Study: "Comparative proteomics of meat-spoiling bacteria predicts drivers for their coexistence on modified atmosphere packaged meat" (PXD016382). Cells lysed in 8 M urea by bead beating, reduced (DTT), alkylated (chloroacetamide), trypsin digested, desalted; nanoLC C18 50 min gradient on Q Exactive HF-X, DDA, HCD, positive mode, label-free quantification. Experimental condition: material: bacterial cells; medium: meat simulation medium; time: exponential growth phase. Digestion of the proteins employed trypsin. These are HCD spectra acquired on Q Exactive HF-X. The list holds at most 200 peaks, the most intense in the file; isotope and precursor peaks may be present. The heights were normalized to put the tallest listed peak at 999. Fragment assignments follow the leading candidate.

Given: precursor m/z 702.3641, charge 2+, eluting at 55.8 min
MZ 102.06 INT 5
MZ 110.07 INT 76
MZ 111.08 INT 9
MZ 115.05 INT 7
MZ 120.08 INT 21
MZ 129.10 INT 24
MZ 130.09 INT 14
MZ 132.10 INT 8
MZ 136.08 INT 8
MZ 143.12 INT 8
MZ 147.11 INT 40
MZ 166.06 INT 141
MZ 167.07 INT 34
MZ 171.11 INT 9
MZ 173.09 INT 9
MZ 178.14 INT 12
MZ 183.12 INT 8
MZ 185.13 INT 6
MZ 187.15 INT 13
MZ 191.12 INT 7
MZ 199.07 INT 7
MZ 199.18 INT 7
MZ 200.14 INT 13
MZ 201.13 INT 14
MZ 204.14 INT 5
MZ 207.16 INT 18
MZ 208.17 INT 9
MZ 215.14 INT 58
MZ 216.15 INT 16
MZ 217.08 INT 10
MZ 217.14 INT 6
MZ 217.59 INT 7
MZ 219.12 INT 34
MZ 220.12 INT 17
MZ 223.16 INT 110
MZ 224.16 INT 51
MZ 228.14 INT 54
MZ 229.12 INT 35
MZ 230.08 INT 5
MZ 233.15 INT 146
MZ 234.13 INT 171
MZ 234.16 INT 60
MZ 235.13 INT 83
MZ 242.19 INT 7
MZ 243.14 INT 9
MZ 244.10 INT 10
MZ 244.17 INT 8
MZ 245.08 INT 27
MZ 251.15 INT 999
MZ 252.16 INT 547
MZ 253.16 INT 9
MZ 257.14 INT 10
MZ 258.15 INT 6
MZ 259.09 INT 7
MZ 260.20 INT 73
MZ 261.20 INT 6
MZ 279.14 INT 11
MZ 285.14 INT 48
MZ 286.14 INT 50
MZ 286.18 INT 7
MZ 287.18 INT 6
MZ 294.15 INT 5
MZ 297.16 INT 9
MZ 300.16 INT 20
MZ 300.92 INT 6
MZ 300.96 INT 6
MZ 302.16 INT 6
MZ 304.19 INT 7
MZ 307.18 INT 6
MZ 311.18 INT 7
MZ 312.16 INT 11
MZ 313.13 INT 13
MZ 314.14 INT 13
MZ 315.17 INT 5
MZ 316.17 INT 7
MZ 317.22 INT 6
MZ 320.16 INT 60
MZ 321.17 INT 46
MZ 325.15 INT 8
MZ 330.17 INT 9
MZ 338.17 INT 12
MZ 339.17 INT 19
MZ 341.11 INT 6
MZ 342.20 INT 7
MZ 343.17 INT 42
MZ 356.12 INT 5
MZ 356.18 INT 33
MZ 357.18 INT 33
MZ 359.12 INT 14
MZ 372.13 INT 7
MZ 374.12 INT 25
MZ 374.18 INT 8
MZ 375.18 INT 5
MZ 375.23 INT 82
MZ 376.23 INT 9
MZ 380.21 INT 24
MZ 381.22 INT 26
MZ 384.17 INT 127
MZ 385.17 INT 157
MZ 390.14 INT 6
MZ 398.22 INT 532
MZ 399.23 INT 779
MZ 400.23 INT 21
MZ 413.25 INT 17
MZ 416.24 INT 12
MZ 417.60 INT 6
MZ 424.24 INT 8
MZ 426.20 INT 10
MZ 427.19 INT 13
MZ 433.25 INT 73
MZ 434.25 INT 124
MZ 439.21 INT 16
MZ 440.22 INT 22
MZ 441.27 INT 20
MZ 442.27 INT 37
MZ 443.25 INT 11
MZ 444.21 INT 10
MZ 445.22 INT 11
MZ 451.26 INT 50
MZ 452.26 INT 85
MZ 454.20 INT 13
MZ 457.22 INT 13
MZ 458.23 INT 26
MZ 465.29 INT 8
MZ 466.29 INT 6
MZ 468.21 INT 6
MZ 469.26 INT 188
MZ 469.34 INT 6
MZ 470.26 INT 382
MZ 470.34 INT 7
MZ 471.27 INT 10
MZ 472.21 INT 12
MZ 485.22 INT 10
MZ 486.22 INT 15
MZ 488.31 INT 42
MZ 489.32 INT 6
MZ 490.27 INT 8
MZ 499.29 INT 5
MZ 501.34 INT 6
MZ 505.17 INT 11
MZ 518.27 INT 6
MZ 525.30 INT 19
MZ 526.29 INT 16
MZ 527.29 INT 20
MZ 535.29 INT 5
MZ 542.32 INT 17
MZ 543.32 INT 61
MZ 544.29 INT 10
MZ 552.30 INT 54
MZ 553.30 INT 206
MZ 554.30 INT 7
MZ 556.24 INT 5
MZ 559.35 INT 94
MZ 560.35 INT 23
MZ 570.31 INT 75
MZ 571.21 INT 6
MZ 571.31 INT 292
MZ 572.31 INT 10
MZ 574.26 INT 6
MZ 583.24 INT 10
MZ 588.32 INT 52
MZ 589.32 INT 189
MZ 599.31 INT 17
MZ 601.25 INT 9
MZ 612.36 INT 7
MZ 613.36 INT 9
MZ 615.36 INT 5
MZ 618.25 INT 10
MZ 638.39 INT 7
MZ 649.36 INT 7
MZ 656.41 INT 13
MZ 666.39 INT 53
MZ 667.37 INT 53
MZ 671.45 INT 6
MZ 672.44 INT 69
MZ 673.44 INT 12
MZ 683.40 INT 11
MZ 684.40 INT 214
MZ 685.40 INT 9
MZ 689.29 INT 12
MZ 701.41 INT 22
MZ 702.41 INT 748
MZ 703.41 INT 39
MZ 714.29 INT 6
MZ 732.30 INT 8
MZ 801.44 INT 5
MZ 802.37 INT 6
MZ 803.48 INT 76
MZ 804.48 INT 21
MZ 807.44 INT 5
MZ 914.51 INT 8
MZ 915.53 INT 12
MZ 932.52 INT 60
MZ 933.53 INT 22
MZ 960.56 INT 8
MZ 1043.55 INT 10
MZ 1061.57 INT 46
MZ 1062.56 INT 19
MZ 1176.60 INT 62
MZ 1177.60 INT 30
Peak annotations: 147.11 y1 +K, 260.20 y2 +L, 375.23 y3 +D, 488.31 y4 +I, 559.35 y5 +A, 672.44 y6 +I, 803.48 y7 +M, 932.52 y8 +E, 1061.57 y9 +E, 1176.60 y10 +D, 115.05 b2 +GG, 228.14 b3 +L, 343.17 b4 +D, 472.21 b5 +E, 601.25 b6 +E, 732.30 b7 +M, 129.10 y1-H2O, 130.09 y1-NH3, 242.19 y2-H2O, 914.51 y8-H2O, 1043.55 y9-H2O, 325.15 b4-H2O, 454.20 b5-H2O, 583.24 b6-H2O, 714.29 b7-H2O, 200.14 a3, 315.17 a4, 444.21 a5, 102.06 E immonium, 261.20 y2+i, 376.23 y3+i, 489.32 y4+i, 560.35 y5+i, 673.44 y6+i, 804.48 y7+i, 933.53 y8+i, 1177.60 y10+i
Possible identities: {"GGLDEEMIAIDLK": 0.90}
Molecular formula: C60H102N14O22S
Monoisotopic mass: 1402.7014 Da
Explained intensity: 11%
Bond coverage: 11 of 12
Residues whose order the peaks leave open: none